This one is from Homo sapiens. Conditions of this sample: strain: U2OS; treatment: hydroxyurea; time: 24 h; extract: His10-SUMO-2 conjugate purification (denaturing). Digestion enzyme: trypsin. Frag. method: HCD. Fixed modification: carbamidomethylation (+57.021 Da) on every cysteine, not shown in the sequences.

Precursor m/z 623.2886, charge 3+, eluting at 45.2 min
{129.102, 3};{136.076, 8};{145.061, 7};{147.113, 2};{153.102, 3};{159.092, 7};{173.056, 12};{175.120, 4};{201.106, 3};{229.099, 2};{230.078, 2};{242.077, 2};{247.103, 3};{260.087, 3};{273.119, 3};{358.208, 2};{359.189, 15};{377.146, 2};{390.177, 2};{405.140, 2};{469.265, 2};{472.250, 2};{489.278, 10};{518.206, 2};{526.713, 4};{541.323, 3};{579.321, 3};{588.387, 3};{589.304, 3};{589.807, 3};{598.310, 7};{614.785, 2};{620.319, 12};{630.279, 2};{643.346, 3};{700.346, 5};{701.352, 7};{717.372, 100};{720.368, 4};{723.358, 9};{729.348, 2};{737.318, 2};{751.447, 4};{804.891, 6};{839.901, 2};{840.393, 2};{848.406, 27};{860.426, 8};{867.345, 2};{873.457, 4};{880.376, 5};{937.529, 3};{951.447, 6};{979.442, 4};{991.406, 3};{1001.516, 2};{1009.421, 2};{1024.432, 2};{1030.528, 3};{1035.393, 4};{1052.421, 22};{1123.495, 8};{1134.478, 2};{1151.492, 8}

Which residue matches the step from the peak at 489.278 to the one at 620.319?
That is a gap of 131.041, so it matches methionine (M) (residue mass 131.040).

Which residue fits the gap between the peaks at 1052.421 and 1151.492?
The difference is 99.071, which corresponds to valine (V), residue mass 99.068.

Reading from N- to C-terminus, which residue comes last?
Arginine, R.

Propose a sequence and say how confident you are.
(carb)-ESYCQRQGVPMNSLR
Estimated probability: 99%

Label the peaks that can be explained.
175.120 y1 | 489.278 y4 | 620.319 y5 | 717.372 y6 | 359.189 y6++ | 873.457 y8 | 1001.516 y9 | 643.346 y11++ | 723.358 y12++ | 804.891 y13++ | 848.406 y14++ | 173.056 b1 | 260.087 b2 | 867.345 b6 | 1052.421 b8 | 526.713 b8++ | 1151.492 b9 | 358.208 y3-NH3 | 472.250 y4-NH3 | 700.346 y6-NH3 | 839.901 y14-NH3++ | 242.077 b2-H2O | 405.140 b3-H2O | 1035.393 b8-NH3 | 518.206 b8-NH3++ | 145.061 a1 | 1024.432 a8 | 1123.495 a9 | 201.106 int(PM-CO) | 229.099 int(PM) | 136.076 imm Y

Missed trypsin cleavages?
Missed cleavages: 1; C-terminal to R6.

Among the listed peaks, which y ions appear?
y1, y4, y5, y6, y8, y9, y11, y12, y13 and y14.

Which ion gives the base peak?
m/z 717.372 is assigned as y6, that is, the last 6 residues (PMNSLR), charge 1+.